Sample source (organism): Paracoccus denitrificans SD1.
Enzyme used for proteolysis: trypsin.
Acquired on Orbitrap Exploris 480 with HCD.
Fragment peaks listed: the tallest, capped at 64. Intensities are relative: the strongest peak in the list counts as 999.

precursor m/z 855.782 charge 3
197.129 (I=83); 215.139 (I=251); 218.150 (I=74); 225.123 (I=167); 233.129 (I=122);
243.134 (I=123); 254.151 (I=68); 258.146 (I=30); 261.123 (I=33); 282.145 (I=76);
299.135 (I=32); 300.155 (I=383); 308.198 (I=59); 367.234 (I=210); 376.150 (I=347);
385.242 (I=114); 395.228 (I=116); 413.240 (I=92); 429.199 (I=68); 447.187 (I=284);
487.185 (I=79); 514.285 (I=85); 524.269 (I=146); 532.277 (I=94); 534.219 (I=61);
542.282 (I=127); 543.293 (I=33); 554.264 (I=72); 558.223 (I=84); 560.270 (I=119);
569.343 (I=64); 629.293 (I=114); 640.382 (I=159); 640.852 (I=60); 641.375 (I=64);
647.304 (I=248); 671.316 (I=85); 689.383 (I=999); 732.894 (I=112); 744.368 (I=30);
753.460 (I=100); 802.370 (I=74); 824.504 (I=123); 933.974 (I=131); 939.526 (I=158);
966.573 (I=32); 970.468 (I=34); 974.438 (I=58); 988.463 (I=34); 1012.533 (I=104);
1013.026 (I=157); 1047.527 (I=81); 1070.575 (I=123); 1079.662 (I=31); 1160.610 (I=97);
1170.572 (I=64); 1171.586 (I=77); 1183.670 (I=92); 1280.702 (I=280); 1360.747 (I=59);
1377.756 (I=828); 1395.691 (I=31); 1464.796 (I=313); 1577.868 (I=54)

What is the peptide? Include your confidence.
ELGLEPYDALSPPLMDAIATHIAK - near certain, 99%

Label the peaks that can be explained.
215.139 [a2] | 218.150 [y2] | 225.123 [b2-H2O] | 233.129 [internal PY-CO] | 243.134 [b2] | 261.123 [internal PY] | 282.145 [b3-H2O] | 300.155 [b3] | 308.198 [internal PPL] | 376.150 [internal PYD] | 385.242 [a4] | 395.228 [b4-H2O] | 413.240 [b4] | 447.187 [internal PYDA] | 514.285 [a5] | 524.269 [b5-H2O] | 542.282 [b5] | 554.264 [internal PPLMD] | 560.270 [internal PYDAL] | 569.343 [y5] | 640.382 [y6] | 640.852 [y12^2] | 647.304 [internal PYDALS] | 689.383 [y13^2] | 732.894 [y14^2] | 753.460 [y7] | 824.504 [y8] | 939.526 [y9] | 970.468 [b9-H2O] | 988.463 [b9] | 1012.533 [y19^2] | 1013.026 [y19^2 M+1] | 1070.575 [y10] | 1170.572 [b11-H2O] | 1183.670 [y11] | 1280.702 [y12] | 1360.747 [y13-NH3] | 1377.756 [y13] | 1464.796 [y14] | 1577.868 [y15]

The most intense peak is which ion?
The m/z 689.383 peak is y13^2, meaning the last 13 residues (PPLMDAIATHIAK), charge 2+.

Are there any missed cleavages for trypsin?
None were missed.

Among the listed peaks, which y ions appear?
y2, y5, y6, y7, y8, y9, y10, y11, y12, y13, y14, y15 and y19.